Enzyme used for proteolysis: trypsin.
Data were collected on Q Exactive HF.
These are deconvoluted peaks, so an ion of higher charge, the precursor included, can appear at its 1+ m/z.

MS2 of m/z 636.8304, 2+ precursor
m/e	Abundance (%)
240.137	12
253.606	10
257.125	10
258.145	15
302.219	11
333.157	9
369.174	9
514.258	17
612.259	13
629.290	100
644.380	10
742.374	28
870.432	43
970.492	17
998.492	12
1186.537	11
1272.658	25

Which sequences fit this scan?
{"RVEEDIQQQK": "near certain, 99%"}

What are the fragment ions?
int. QQ (257.13), y2-NH3 (258.15), b4 (514.26), b5-NH3 (612.26), b5 (629.29), y5 (644.38), b6 (742.37), b7 (870.43), a8 (970.49), b8 (998.49), p (1272.66)

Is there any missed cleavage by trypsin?
The sequence shows 1: after R1.